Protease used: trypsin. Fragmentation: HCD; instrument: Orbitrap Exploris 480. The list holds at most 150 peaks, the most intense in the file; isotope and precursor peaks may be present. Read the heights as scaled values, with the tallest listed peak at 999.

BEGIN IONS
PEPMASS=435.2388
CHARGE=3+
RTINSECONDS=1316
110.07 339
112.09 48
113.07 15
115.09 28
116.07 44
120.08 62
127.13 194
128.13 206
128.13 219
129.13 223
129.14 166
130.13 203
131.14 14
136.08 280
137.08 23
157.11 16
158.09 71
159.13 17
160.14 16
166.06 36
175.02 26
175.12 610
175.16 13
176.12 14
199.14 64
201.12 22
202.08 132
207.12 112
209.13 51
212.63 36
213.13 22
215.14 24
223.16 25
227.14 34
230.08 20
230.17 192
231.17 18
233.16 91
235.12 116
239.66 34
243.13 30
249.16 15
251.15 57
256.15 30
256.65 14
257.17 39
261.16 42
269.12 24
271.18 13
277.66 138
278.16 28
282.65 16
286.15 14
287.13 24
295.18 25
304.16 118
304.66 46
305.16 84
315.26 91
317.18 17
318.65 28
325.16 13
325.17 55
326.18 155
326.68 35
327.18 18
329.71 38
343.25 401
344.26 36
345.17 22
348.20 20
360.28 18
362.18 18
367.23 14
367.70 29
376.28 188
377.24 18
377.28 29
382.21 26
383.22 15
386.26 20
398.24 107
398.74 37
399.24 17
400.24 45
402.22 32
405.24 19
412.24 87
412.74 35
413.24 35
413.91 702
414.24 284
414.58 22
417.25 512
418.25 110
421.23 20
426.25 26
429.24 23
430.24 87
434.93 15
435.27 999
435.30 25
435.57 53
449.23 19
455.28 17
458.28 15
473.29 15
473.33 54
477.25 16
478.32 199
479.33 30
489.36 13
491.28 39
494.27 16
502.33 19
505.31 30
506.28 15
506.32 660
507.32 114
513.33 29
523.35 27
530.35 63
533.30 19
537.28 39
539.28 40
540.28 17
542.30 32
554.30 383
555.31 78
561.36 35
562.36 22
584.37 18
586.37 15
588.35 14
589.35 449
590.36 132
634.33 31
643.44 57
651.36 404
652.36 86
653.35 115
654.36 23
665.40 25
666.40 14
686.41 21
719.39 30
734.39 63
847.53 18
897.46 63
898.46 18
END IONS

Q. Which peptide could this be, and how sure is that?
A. [TMT6plex]-LYM[Oxidation]PHLER, 0.99

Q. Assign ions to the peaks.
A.
immonium H 110.07
immonium R-NH3 112.09
tag reporter 127.13
tag reporter 128.13
tag reporter 128.13
tag reporter 129.13
tag reporter 129.14
tag reporter 130.13
tag reporter 131.14
immonium Y 136.08
immonium Y iso1 137.08
y1-H2O 157.11
y1-NH3 158.09
y1 175.12
y1 iso1 176.12
internal PH-CO 207.12
y3++ 209.13
internal LE-CO 215.14
internal HL-CO 223.16
cleaved tag 230.17
cleaved tag iso1 231.17
internal PH 235.12
internal LE 243.13
internal HL 251.15
y4++ 277.66
y4++ iso1 278.16
y2-H2O 286.15
y2-NH3 287.13
y2 304.16
a1 315.26
y5-H2O++ 317.18
y5++ 326.18
y5++ iso1 326.68
b1 343.25
b1 iso1 344.26
internal PHL 348.20
prec-CH4SO+++ 413.91
prec-CH4SO+++ iso1 414.24
prec-CH4SO+++ iso2 414.58
y3 417.25
y3 iso1 418.25
prec-H2O+++ 429.24
internal PHLE 477.25
a2 478.32
a2 iso1 479.33
b2 506.32
b2 iso1 507.32
y4-NH3 537.28
y4 554.30
y4 iso1 555.31
b3-CH4SO 589.35
b3-CH4SO iso1 590.36
y5-NH3 634.33
y5 651.36
y5 iso1 652.36
b3 653.35
b3 iso1 654.36
b4-CH4SO 686.41
y6-CH4SO 734.39
y7-CH4SO 897.46
y7-CH4SO iso1 898.46

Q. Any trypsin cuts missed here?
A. Zero missed sites.

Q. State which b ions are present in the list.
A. b1, b2 and b3.